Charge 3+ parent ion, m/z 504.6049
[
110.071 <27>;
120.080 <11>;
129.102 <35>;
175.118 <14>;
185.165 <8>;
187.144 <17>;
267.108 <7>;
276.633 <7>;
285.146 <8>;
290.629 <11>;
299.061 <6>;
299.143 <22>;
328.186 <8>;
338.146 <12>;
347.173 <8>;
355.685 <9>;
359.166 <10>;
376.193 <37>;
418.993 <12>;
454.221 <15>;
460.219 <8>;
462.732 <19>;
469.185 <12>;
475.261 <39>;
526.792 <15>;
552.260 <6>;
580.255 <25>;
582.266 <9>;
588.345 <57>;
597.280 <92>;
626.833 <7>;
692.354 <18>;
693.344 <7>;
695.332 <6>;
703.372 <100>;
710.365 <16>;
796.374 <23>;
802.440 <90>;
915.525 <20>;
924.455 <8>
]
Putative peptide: KMAEHIVDLVSNR (99%)
Modifications: none
Calculated monoisotopic mass: 1510.7926 Da
Mass error: +0.2 ppm
Intensity explained: 82%
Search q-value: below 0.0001
Protein's organism: Bacillus atrophaeus
Measured neutral mass: 1510.793 Da
Stretches of unproven order: A3-E4, S11-N12
What each peak is:
[
110.071 <27> = immonium H;
120.080 <11> = unassigned;
129.102 <35> = unassigned;
175.118 <14> = y(1);
185.165 <8> = unassigned;
187.144 <17> = unassigned;
267.108 <7> = int(EH);
276.633 <7> = unassigned;
285.146 <8> = unassigned;
290.629 <11> = b(5)-NH3++;
299.061 <6> = unassigned;
299.143 <22> = b(5)++;
328.186 <8> = int(IVD);
338.146 <12> = int(AEH);
347.173 <8> = b(6)-NH3++;
355.685 <9> = b(6)++;
359.166 <10> = y(3)-NH3;
376.193 <37> = y(3);
418.993 <12> = unassigned;
454.221 <15> = b(8)-NH3++;
460.219 <8> = b(4);
462.732 <19> = b(8)++;
469.185 <12> = int(MAEH);
475.261 <39> = y(4);
526.792 <15> = y(9)++;
552.260 <6> = unassigned;
580.255 <25> = b(5)-NH3;
582.266 <9> = unassigned;
588.345 <57> = y(5);
597.280 <92> = b(5);
626.833 <7> = y(11)++;
692.354 <18> = y(12)++;
693.344 <7> = unassigned;
695.332 <6> = unassigned;
703.372 <100> = y(6);
710.365 <16> = b(6);
796.374 <23> = unassigned;
802.440 <90> = y(7);
915.525 <20> = y(8);
924.455 <8> = b(8)
]

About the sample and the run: Species sampled: Bacillus atrophaeus ATCC 9372. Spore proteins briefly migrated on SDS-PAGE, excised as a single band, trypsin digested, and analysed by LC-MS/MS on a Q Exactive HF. Recorded for this sample: strain: ATCC 9372; material: spores; extract: SDS-PAGE single band, trypsin digest. Digest: trypsin. Instrument for these spectra: Q Exactive HF.